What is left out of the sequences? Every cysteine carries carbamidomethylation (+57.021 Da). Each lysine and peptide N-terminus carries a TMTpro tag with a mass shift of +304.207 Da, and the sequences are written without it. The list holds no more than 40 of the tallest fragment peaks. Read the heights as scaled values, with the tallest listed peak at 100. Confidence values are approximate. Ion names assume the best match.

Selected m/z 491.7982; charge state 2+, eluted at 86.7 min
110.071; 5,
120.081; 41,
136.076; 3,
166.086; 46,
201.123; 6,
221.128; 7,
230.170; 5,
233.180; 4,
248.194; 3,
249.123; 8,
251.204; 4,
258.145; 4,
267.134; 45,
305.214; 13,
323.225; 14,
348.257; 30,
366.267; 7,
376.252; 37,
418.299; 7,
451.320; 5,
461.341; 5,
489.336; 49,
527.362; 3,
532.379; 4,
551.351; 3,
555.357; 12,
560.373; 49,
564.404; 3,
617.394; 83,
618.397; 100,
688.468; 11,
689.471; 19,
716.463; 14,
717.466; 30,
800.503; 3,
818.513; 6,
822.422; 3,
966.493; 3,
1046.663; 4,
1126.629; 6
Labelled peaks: 166.09 is y1 +F | 267.13 is y2 +T | 376.25 is b1 +A | 489.34 is b2 +L | 560.37 is b3 +A | 617.39 is b4 +G | 716.46 is b5 +V | 249.12 is y2-H2O | 348.26 is a1 | 461.34 is a2 | 532.38 is a3 | 688.47 is a5 | 201.12 is int VT | 258.15 is int GVT | 120.08 is immonium F | 305.21 is intact tag
Leading candidate: ALAGVTF - firm, 99%
Formula: C40[13C]7H76N8[15N]2O12
Monoisotopic mass: 981.5820 Da
Mass error: -0.1 ppm
Intensity explained: 63%
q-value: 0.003
Protein match: BAR/IMD domain-containing adapter protein 2 (Baiap2, Q6GMN2)
Species: Rattus norvegicus

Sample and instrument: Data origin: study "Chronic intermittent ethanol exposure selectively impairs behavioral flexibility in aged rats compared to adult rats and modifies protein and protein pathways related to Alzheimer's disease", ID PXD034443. Taxon: Rattus norvegicus. Experimental condition: material: hippocampus; time: aged (70 weeks old at start); tmt mix: ethanol gavage and water gavage rats; fraction: 9. Enzyme: trypsin. Data were collected on Q Exactive HF.